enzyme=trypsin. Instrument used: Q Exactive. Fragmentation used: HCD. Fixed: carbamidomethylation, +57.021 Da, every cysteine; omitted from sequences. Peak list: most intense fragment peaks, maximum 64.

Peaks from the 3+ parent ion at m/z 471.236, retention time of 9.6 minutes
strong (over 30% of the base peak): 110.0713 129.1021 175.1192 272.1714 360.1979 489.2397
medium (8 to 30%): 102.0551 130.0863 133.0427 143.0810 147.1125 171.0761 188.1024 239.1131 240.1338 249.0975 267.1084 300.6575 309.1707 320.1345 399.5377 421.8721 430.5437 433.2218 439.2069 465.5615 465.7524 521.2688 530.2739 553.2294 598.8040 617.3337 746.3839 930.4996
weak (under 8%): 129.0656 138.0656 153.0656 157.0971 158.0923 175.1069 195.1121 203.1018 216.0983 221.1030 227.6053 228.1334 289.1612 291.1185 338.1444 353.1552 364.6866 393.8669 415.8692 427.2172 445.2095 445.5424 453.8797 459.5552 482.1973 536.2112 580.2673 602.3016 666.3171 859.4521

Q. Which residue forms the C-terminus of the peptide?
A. The residue is arginine (R).

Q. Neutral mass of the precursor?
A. The m/z less the proton mass (1.00728), all multiplied by 3, is 1410.686 Da.

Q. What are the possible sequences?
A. NTHEALEKEANR
Match probability: 99%
Not ruled out: -

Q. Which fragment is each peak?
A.
| m/z | ion |
|---|---|
| 489.2397 | y4 |
| 110.0713 | imm(H) |
| 360.1979 | y3 |
| 175.1192 | y1 |
| 399.5377 | y10³⁺ |
| 617.3337 | y5 |
| 598.8040 | y10²⁺ |
| 102.0551 | imm(E) |
| 267.1084 | HE internal |
| 309.1707 | y5²⁺ |
| 188.1024 | a2 |
| 239.1131 | TH internal |
| 553.2294 | b5 |
| 521.2688 | y9-H2O²⁺ |
| 465.5615 | parent-NH3³⁺ |
| 433.2218 | y11³⁺ |
| 930.4996 | y8 |
| 530.2739 | y9²⁺ |
| 320.1345 | HEA-H2O internal |
| 465.7524 | y8²⁺ |
| 300.6575 | y5-NH3²⁺ |
| 746.3839 | y6 |
| 249.0975 | HE-H2O internal |
| 364.6866 | y6-H2O²⁺ |
| 158.0923 | y1-NH3 |
| 221.1030 | TH-H2O internal |
| 289.1612 | y2 |
| 482.1973 | b4 |
| 338.1444 | HEA internal |
| 216.0983 | b2 |
| 666.3171 | b6 |
| 353.1552 | b3 |
| 859.4521 | y7 |
| 536.2112 | b5-NH3 |